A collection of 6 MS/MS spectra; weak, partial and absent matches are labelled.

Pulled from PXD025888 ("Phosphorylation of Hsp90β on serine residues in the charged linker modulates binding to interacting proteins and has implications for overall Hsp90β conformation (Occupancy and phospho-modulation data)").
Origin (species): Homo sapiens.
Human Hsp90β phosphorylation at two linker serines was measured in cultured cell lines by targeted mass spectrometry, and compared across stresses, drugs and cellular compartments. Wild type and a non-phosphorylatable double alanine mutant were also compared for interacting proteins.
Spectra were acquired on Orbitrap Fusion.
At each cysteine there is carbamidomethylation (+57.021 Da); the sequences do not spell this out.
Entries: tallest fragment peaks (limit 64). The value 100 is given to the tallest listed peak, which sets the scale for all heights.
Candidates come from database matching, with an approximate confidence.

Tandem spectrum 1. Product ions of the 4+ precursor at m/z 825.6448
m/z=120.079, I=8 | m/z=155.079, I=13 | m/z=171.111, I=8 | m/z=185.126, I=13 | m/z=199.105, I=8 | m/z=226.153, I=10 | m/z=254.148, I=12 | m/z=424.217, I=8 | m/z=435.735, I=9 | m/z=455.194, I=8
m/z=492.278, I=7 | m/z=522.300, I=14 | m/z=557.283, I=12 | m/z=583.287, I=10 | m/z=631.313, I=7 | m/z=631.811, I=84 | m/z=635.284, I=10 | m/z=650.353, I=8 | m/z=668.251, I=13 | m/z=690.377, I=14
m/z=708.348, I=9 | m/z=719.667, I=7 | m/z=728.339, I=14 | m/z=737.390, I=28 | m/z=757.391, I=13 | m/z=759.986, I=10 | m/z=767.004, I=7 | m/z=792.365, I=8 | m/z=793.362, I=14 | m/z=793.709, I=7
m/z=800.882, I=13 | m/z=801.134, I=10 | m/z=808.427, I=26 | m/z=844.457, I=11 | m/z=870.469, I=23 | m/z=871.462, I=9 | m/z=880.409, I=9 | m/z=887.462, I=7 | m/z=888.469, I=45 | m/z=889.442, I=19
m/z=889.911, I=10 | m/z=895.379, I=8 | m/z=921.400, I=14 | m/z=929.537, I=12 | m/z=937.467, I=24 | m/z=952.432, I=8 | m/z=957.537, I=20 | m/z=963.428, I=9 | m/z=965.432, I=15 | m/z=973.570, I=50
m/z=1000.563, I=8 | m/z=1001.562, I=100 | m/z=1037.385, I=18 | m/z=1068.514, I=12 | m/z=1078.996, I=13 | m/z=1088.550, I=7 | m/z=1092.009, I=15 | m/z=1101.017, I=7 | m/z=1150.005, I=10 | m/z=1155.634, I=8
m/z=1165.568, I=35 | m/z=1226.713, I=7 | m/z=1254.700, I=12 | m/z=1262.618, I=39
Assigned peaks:
185.126,y1 +R[Label:13C(6)15N(4)]
522.300,y4 +SHL
650.353,y5 +Q
737.390,y6 +S
808.427,y7 +A
937.467,y8 +E
1068.514,y9 +M
1165.568,y10 +P
583.287,y10 2+
1262.618,y11 +P
631.811,y11 2+
1150.005,y21 2+
767.004,y21 3+
199.105,b2 +TP
690.377,b6
888.469,b8 +PT
1001.562,b9 +I
1155.634,b11 +PG
1254.700,b12 +V
880.409,y16-H2O 2+
1101.017,y21-H3PO4 2+
870.469,b8-H2O
871.462,b8-NH3
435.735,b8-H2O 2+
492.278,b9-H2O 2+
171.111,a2
973.570,a9
1226.713,a12
801.134,precursor-H3PO4 4+
155.079,internal PG
254.148,internal PGV
455.194,internal EPPM
Best match: TPPR[Label:13C(6)15N(4)]DLPTIPGVTS[Phospho]PSSDEPPMEASQSHLR[Label:13C(6)15N(4)]
Probability: 0.45
Could also be: TPPR[Label:13C(6)15N(4)]DLPTIPGVTSPS[Phospho]SDEPPMEASQSHLR[Label:13C(6)15N(4)] 0.25; TPPR[Label:13C(6)15N(4)]DLPTIPGVTSPSS[Phospho]DEPPMEASQSHLR[Label:13C(6)15N(4)] 0.25
These differ only in where the modification sits.

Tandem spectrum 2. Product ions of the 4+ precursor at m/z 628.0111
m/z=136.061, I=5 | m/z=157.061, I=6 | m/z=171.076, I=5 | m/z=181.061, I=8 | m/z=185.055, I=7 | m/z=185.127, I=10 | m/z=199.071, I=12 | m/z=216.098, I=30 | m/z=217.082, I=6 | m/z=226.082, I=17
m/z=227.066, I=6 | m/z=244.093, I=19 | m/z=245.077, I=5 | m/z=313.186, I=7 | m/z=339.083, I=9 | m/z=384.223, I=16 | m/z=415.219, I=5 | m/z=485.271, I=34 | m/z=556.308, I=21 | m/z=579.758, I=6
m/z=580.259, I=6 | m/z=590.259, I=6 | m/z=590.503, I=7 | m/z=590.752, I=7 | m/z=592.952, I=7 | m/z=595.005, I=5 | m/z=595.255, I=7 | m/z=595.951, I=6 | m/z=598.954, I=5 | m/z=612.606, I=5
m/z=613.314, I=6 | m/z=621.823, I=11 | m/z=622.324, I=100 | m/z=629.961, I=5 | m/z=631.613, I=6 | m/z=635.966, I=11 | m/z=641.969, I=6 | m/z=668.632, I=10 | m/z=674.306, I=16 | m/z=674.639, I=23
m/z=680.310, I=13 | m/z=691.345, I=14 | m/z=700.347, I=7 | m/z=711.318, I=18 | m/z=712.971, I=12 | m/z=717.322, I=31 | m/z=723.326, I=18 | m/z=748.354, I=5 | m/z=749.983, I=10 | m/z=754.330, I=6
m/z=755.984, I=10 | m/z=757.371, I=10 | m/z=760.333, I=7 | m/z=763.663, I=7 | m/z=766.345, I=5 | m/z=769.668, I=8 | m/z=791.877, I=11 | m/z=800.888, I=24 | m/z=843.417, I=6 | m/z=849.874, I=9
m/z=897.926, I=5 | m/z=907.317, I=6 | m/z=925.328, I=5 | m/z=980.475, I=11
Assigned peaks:
185.127,y1 +R[Label:13C(6)15N(4)]
313.186,y2 +Q
384.223,y3 +A
485.271,y4 +T
556.308,y5 +A
843.417,y8 +SEA
980.475,y9 +H
622.324,y11 2+ +PR[Label:13C(6)15N(4)]
415.219,y11 3+
849.874,y15 2+
612.606,y16 3+ +H
631.613,y17 3+ +G
712.971,y19 3+ +DE
755.984,y20 3+ +E
244.093,b2 +NE
613.314,y11-H2O 2+
700.347,y13-H3PO4 2+
757.371,y14-H3PO4 2+
800.888,y15-H3PO4 2+
897.926,y17-H3PO4 2+
226.082,b2-H2O
227.066,b2-NH3
216.098,a2
199.071,internal SE-H2O
217.082,internal SE
245.077,internal ED
Best match: NEEDEGHSNSS[Phospho]PR[Label:13C(6)15N(4)]HSEAATAQR[Label:13C(6)15N(4)]
Probability: 0.90
Could also be: NEEDEGHSNS[Phospho]SPR[Label:13C(6)15N(4)]HSEAATAQR[Label:13C(6)15N(4)] 0.10
These differ only in where the modification sits.

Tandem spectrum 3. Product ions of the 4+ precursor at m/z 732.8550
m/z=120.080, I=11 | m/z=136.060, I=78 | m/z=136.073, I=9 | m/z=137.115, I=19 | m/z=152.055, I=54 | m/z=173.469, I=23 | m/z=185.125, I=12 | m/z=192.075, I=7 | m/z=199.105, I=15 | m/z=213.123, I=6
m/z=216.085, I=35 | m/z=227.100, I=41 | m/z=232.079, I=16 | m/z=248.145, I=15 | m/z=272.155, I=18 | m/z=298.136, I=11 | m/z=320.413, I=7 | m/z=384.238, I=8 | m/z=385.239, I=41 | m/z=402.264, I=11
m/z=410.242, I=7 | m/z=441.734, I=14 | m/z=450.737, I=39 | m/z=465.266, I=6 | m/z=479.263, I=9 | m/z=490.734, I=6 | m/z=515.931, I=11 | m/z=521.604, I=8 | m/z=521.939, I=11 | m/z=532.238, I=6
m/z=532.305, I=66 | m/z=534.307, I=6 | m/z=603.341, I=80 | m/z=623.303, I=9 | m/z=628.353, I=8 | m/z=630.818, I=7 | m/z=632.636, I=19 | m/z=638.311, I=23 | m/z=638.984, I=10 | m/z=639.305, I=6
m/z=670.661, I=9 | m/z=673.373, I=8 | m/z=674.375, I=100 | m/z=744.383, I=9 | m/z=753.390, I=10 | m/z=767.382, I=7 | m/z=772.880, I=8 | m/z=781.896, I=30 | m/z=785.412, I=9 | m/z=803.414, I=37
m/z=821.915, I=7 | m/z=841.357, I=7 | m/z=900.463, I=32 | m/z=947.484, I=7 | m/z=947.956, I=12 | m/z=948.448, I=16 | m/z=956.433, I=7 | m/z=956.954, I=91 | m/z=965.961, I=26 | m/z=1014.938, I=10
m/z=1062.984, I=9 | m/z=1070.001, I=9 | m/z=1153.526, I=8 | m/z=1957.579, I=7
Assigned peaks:
185.125,y1 +R[Label:13C(6)15N(4)]
272.155,y2 +S
385.239,y3 +L
532.305,y4 +F
603.341,y5 +A
674.375,y6 +A
803.414,y7 +E
900.463,y8 +P
450.737,y8 2+
402.264,b3 +K[Label:13C(6)15N(2)]EK[Label:13C(6)15N(2)]
628.353,b5 +PE
479.263,b8 2+ +LSE
753.390,b13 2+
781.896,b14 2+ +G
521.604,b14 3+
1014.938,b18 2+
785.412,y7-H2O
441.734,y8-H2O 2+
248.145,b2-H2O
630.818,b11-H2O 2+
744.383,b13-H2O 2+
772.880,b14-H2O 2+
821.915,b15-NH3 2+
948.448,b17-H2O 2+
965.961,b18-H3PO4 2+
199.105,internal PE-CO
227.100,internal PE
298.136,internal PEA
120.080,imm F
521.939,b14 3+ isotope
Best match: K[Label:13C(6)15N(2)]EK[Label:13C(6)15N(2)]PELSEPSHLNGPS[Phospho]SDPEAAFLSR[Label:13C(6)15N(4)]
Probability: 0.30
Could also be: K[Label:13C(6)15N(2)]EK[Label:13C(6)15N(2)]PELSEPS[Phospho]HLNGPSSDPEAAFLSR[Label:13C(6)15N(4)] 0.30; K[Label:13C(6)15N(2)]EK[Label:13C(6)15N(2)]PELS[Phospho]EPSHLNGPSSDPEAAFLSR[Label:13C(6)15N(4)] 0.20; K[Label:13C(6)15N(2)]EK[Label:13C(6)15N(2)]PELSEPSHLNGPSS[Phospho]DPEAAFLSR[Label:13C(6)15N(4)] 0.20
These differ only in where the modification sits.

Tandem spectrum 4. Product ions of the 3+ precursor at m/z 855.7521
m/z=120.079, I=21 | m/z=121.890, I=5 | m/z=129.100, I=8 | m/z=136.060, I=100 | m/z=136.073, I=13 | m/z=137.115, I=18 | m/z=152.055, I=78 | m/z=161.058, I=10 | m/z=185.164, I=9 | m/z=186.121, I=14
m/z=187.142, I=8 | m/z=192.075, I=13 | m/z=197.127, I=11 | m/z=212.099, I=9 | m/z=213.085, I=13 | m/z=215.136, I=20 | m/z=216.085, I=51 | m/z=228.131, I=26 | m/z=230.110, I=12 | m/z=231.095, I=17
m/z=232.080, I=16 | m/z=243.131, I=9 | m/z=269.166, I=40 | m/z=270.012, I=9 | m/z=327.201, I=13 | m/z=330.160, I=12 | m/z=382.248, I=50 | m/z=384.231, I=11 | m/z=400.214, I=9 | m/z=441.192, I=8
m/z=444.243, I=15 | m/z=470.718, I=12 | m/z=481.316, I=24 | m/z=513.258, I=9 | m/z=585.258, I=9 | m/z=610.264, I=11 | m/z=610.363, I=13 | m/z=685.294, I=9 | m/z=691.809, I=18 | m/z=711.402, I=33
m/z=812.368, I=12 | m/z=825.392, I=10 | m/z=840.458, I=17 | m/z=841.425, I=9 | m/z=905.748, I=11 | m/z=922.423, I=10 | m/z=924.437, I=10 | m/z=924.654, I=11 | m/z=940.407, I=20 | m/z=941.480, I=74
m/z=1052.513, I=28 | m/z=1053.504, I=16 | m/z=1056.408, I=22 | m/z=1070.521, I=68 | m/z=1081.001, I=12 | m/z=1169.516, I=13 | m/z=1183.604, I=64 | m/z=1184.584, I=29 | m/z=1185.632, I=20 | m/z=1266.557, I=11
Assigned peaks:
269.166,y2 +NK[Label:13C(6)15N(2)]
382.248,y3 +L
481.316,y4 +V
610.363,y5 +E
711.402,y6 +T
840.458,y7 +E
941.480,y8 +T
1070.521,y9 +E
1183.604,y10 +L
215.136,b2 +LT
444.243,b4 +QT
1056.408,b9
1169.516,b10 +L
137.115,y1-H2O
924.437,y8-NH3
1052.513,y9-H2O
1053.504,y9-NH3
197.127,b2-H2O
513.258,b5-H3PO4
1266.557,b11-NH3
187.142,a2
212.099,internal TQ-H2O
213.085,internal TE-H2O
228.131,internal LN
230.110,internal TQ
231.095,internal TE
243.131,internal LE
327.201,internal LNV
330.160,internal TEV
Best match: LTQTS[Phospho]STEQLNVLETETEVLNK[Label:13C(6)15N(2)]
Probability: 0.45
Could also be: LTQTSS[Phospho]TEQLNVLETETEVLNK[Label:13C(6)15N(2)] 0.30; LTQTSST[Phospho]EQLNVLETETEVLNK[Label:13C(6)15N(2)] 0.15; LTQT[Phospho]SSTEQLNVLETETEVLNK[Label:13C(6)15N(2)] 0.05
These differ only in where the modification sits.

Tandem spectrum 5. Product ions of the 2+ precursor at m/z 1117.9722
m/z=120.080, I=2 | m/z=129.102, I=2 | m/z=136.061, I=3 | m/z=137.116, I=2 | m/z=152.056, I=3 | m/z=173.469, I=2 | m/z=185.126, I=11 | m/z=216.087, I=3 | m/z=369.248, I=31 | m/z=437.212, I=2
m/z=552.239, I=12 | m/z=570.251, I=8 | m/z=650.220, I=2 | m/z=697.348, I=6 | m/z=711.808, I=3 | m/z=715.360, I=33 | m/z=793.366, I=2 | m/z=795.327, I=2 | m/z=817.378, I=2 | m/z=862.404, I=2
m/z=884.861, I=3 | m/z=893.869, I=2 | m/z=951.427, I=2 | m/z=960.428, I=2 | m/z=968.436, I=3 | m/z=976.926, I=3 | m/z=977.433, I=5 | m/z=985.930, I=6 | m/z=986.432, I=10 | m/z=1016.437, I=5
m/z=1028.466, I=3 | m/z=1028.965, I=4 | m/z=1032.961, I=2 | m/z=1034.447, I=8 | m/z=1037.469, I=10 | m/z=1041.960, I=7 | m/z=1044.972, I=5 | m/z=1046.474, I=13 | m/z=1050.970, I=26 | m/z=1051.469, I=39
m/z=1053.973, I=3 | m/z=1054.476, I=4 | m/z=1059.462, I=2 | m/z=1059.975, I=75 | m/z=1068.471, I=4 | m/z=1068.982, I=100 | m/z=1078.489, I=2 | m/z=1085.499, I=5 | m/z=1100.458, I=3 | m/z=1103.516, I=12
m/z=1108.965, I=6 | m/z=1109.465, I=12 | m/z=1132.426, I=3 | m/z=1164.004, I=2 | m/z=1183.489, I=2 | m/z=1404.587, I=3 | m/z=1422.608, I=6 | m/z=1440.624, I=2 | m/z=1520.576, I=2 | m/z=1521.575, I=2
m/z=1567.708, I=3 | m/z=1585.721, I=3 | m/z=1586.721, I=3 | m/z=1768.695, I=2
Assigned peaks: -
Best match: unknown

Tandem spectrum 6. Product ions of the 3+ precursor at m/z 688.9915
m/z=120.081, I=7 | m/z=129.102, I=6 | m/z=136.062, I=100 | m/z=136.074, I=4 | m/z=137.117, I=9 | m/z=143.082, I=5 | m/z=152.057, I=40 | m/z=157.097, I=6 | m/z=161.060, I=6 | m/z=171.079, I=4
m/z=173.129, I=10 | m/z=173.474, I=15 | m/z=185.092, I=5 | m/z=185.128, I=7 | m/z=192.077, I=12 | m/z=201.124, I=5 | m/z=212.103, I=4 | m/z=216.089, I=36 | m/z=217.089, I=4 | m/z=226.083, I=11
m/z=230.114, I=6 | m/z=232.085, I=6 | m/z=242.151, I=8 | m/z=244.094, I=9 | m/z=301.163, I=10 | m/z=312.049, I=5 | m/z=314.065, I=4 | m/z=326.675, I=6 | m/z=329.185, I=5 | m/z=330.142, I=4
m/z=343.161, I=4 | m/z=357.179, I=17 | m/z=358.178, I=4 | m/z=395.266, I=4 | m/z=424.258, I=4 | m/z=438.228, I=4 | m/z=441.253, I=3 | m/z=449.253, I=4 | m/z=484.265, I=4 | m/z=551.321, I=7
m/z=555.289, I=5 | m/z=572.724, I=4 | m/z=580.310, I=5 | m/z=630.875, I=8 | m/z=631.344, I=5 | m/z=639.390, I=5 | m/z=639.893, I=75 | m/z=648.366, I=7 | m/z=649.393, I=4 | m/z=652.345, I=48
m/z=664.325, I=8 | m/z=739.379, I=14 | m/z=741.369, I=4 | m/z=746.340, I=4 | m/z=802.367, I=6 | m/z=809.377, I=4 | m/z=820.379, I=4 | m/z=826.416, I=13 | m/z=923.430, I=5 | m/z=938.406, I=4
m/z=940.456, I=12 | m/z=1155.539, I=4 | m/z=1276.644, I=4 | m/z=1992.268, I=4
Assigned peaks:
185.128,y1 +R[Label:13C(6)15N(4)]
157.097,y2 2+ +Q
441.253,y3 +Q
555.289,y4 +N
652.345,y5 +P
326.675,y5 2+
739.379,y6 +S
826.416,y7 +S
940.456,y8 +N
1155.539,y10 +SQ
809.377,b7
923.430,y8-NH3
244.094,b3-H3PO4
357.179,b4-H3PO4
330.142,internal SQN
358.178,b4-H3PO4 isotope
Best match: S[Phospho]SSLIQLTSQNSSPNQQR[Label:13C(6)15N(4)]
Probability: 0.35
Could also be: SSSLIQLT[Phospho]SQNSSPNQQR[Label:13C(6)15N(4)] 0.25; SSS[Phospho]LIQLTSQNSSPNQQR[Label:13C(6)15N(4)] 0.20; SS[Phospho]SLIQLTSQNSSPNQQR[Label:13C(6)15N(4)] 0.15
These differ only in where the modification sits.